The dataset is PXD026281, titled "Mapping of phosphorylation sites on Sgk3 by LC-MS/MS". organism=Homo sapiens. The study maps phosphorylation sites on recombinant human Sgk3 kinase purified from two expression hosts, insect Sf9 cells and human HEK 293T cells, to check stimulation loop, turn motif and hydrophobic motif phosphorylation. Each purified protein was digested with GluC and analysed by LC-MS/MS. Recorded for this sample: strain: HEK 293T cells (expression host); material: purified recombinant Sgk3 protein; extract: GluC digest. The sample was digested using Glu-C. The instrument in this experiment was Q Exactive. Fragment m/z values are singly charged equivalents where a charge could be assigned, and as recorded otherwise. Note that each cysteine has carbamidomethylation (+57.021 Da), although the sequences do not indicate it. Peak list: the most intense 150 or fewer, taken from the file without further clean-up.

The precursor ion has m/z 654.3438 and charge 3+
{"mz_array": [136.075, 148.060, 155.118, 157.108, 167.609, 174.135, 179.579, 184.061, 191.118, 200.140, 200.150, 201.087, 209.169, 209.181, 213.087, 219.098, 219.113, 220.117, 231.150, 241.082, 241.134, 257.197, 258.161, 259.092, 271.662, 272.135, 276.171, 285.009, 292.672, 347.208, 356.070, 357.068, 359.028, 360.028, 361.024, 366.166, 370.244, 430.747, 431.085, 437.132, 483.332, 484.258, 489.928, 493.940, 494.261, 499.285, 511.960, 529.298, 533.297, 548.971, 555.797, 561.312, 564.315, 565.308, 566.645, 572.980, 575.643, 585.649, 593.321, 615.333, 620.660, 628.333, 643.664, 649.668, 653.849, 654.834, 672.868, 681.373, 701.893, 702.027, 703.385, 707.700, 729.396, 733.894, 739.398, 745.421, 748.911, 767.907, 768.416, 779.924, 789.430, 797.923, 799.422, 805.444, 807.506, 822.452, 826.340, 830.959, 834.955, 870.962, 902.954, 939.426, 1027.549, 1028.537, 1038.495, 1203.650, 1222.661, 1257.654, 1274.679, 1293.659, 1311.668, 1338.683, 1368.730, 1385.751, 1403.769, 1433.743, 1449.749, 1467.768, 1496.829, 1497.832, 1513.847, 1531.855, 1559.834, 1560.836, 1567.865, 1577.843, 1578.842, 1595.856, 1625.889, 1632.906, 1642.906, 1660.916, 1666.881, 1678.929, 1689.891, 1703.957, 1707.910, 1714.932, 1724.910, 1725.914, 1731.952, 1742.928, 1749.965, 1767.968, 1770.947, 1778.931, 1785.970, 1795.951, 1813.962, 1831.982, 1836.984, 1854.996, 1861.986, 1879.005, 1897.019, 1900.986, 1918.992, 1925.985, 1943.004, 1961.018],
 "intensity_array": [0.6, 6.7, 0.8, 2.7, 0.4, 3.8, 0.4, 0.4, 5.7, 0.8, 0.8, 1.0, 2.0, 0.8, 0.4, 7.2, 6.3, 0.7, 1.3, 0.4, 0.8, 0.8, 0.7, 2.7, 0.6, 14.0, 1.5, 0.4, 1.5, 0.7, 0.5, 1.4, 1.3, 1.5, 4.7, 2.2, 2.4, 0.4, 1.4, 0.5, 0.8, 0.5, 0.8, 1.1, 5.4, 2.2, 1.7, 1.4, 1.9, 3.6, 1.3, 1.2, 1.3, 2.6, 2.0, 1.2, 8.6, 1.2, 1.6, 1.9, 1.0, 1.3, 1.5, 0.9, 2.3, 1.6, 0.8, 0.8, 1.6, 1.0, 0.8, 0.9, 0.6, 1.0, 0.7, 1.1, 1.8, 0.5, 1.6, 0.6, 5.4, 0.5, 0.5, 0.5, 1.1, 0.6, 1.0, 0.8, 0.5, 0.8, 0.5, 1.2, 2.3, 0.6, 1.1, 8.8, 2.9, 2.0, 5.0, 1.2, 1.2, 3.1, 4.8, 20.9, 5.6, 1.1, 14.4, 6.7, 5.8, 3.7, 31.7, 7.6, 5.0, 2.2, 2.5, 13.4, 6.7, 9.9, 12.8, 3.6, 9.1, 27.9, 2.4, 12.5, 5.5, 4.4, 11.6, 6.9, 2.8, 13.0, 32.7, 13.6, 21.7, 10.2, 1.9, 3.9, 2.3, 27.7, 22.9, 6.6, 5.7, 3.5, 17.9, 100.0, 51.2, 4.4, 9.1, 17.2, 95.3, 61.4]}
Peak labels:
  148.060 y1
  219.098 y2
  366.166 y3
  494.261 y4
  1689.891 y13
  902.954 y14++
  272.135 b2
  292.672 b4++
  430.747 b6++
  1467.768 b11
  1595.856 b12
  1742.928 b13
  1813.962 b14
  201.087 y2-H2O
  1625.889 y13-CH4SO
  870.962 y14-CH4SO++
  1027.549 b8-H2O
  1028.537 b8-NH3
  1403.769 b11-CH4SO
  1449.749 b11-H2O
  1531.855 b12-CH4SO
  1577.843 b12-H2O
  789.430 b12-H2O++
  1678.929 b13-CH4SO
  1724.910 b13-H2O
  1725.914 b13-NH3
  1749.965 b14-CH4SO
  1795.951 b14-H2O
  1567.865 a12
  1714.932 a13
  1785.970 a14
  1961.018 precursor
  136.075 imm(Y)
  1578.842 b12-H2O M+1
ID: RDRRIYANM[Oxidation]FKKFAE
Estimated confidence: 90%
Mods: oxidation on M9; Bonds covered: 8 of 14; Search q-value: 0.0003; From protein: Peptidyl-prolyl cis-trans isomerase FKBP5 (FKBP5, Q13451); Residues: 404-418; Precursor neutral mass: 1960.010 Da; Order not fixed by the main ion series: I5-Y6, A7-K11